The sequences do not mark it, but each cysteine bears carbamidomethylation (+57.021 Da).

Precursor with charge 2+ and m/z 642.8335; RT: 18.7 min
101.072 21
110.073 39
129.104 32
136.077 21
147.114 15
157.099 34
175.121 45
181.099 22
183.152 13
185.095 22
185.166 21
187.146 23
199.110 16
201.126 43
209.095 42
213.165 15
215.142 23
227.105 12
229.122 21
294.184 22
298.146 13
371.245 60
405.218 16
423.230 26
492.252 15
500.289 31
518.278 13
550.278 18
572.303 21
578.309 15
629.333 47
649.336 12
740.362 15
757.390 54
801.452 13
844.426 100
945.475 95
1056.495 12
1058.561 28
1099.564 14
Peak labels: 175.121 [y1], 371.245 [y3], 500.289 [y4], 629.333 [y5], 757.390 [y6], 844.426 [y7], 945.475 [y8], 1058.561 [y9], 578.309 [y10(2+)], 227.105 [b2], 740.362 [y6-NH3], 209.095 [b2-H2O], 423.230 [b4-H2O], 199.110 [a2], 187.146 [IT-CO internal], 215.142 [IT internal], 101.072 [imm. Q]
Hits:
1. EPITSQEEPVR	firm
Mods: none
Elemental formula: C54H89N15O21
Calculated mass: 1283.6357 Da
Backbone bonds with an ion: 9 of 10
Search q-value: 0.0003
Source protein: CTP synthase 1 (CTPS1, P17812)
Protein's organism: Homo sapiens
Measured neutral mass: 1283.652 Da
Order not shown by the fragments: P9-V10

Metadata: Material from Homo sapiens was analysed. The sample: strain: HK-2; material: cells. Proteins were cut into peptides with trypsin. The instrument in this experiment was Q Exactive; ions were fragmented by HCD.